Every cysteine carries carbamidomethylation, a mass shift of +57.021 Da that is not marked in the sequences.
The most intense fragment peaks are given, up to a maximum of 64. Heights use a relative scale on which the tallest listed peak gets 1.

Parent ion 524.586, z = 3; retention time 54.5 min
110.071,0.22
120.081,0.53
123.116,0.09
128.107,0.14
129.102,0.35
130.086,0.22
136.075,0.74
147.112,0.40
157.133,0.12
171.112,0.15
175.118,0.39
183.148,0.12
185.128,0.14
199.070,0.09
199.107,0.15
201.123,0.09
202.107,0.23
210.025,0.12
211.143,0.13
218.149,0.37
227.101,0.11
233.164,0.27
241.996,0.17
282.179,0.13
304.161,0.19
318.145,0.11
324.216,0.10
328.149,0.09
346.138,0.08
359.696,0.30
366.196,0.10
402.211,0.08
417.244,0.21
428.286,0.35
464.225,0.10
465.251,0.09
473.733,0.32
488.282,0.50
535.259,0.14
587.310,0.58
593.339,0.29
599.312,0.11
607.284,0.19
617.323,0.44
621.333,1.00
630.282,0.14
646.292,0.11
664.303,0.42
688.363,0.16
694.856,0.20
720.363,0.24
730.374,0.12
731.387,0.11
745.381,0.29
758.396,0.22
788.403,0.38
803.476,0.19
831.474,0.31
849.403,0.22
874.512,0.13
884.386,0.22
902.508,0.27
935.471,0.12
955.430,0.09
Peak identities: 175.12 y1+; 304.16 y2+; 417.24 y3+; 488.28 y4+; 617.32 y5+; 688.36 y6+; 745.38 y7+; 464.23 b5+; 535.26 b6+; 664.30 b7+; 884.39 b9+; 955.43 b10+; 599.31 y5-H2O+; 646.29 b7-H2O+; 128.11 a1+; 185.13 a2+; 110.07 imm. H; 136.08 imm. Y
Best match: [Acetyl]-IGGHGAEYGAEALER
ID confidence: 55%
Runners-up: something else (45%)
Measured neutral mass: 1570.736 Da

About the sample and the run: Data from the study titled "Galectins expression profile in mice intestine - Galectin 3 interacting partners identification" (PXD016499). Sampled organism(s): Mus musculus. Sample details: strain: C57BL/6; material: jejunum enterocytes. Enzyme: trypsin. Acquired with HCD fragmentation.